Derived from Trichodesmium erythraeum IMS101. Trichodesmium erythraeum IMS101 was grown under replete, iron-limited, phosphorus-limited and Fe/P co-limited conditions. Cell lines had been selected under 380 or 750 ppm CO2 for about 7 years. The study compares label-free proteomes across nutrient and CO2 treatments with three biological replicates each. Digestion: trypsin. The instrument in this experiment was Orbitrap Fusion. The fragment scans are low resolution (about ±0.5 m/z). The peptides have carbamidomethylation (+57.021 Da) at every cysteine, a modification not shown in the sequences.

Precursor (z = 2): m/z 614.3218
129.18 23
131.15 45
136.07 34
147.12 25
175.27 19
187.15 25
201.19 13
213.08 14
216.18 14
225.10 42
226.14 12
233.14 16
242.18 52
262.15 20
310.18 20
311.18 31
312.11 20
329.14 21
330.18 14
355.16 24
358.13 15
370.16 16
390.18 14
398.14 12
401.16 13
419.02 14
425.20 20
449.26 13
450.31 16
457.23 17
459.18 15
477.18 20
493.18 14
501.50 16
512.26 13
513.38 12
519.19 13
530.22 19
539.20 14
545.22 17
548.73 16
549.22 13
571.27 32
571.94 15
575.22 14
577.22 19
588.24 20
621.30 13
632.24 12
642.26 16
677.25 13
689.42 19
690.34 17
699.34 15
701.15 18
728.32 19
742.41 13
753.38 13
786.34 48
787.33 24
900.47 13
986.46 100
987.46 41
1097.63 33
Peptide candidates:
  LQSLSQNFYK (0.99)
Modifications: none
Elemental formula: C56H86N14O17
Error: -0.4 ppm
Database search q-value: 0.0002
Protein: ABC transporter related (Tery_3103, Q10ZT8)
Residues: 207-216
Organism: Trichodesmium erythraeum
Peak assignments:
129.18 23 y1-H2O
131.15 45 ?
136.07 34 immonium Y
147.12 25 y1
175.27 19 ?
187.15 25 ?
201.19 13 ?
213.08 14 ?
216.18 14 ?
225.10 42 b2-NH3
226.14 12 ?
233.14 16 ?
242.18 52 b2
262.15 20 ?
310.18 20 y2
311.18 31 b3-H2O
312.11 20 ?
329.14 21 b3
330.18 14 ?
355.16 24 ?
358.13 15 ?
370.16 16 ?
390.18 14 ?
398.14 12 ?
401.16 13 ?
419.02 14 ?
425.20 20 b4-NH3
449.26 13 ?
450.31 16 y7²⁺
457.23 17 y3
459.18 15 ?
477.18 20 ?
493.18 14 ?
501.50 16 ?
512.26 13 b5-NH3
513.38 12 ?
519.19 13 ?
530.22 19 ?
539.20 14 ?
545.22 17 ?
548.73 16 ?
549.22 13 ?
571.27 32 y4
571.94 15 ?
575.22 14 ?
577.22 19 ?
588.24 20 ?
621.30 13 ?
632.24 12 ?
642.26 16 ?
677.25 13 ?
689.42 19 ?
690.34 17 ?
699.34 15 y5
701.15 18 ?
728.32 19 ?
742.41 13 ?
753.38 13 b7-H2O
786.34 48 y6
787.33 24 y6 13C
900.47 13 b8-H2O
986.46 100 y8
987.46 41 y8 13C
1097.63 33 ?